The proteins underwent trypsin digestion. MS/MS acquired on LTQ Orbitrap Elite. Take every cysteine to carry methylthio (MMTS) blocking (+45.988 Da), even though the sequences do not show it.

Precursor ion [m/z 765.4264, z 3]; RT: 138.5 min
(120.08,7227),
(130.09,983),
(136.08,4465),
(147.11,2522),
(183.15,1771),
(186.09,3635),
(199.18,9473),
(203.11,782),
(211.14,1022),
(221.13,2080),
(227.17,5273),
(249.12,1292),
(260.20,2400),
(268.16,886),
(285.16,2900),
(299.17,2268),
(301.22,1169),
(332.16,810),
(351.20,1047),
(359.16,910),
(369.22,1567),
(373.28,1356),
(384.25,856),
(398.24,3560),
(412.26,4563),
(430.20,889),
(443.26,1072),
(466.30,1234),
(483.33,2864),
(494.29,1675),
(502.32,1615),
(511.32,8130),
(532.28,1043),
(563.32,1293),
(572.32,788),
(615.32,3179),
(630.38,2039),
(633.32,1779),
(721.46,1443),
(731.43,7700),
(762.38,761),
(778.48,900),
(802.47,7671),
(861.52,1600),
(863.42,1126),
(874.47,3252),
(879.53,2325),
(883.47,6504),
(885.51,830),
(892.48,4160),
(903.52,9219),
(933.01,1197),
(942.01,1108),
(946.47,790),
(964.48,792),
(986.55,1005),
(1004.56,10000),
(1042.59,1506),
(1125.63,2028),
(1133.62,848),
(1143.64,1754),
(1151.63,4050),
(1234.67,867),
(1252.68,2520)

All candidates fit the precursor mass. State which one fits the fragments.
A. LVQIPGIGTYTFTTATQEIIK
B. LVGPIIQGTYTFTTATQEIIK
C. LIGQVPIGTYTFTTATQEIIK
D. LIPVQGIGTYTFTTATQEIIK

(C)

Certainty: 0.99
Peaks accounted for:
120.08 → imm(F)
130.09 → y_1-NH3
136.08 → imm(Y)
147.11 → y_1
183.15 → internal PI-CO
186.09 → internal GQ
199.18 → a_2
211.14 → internal PI
221.13 → internal TF-CO
227.17 → b_2
249.12 → internal TF
260.20 → y_2
268.16 → internal PIG
285.16 → internal GQV
299.17 → internal IGQ
359.16 → internal TQE
373.28 → y_3
398.24 → internal IGQV
412.26 → b_4
443.26 → y_8-H2O(2+)
483.33 → a_5
494.29 → b_5-NH3
502.32 → y_4
511.32 → b_5
532.28 → internal PIGTY
630.38 → y_5
633.32 → internal PIGTYT
721.46 → b_7
731.43 → y_6
778.48 → b_8
802.47 → y_7
861.52 → b_9-H2O
879.53 → b_9
883.47 → y_16-H2O(2+)
885.51 → y_8-H2O
892.48 → y_16(2+)
903.52 → y_8
933.01 → y_17-H2O(2+)
942.01 → y_17(2+)
986.55 → y_9-H2O
1004.56 → y_9
1042.59 → b_10
1125.63 → b_11-H2O
1133.62 → y_10-H2O
1143.64 → b_11
1151.63 → y_10
1234.67 → y_11-H2O
1252.68 → y_11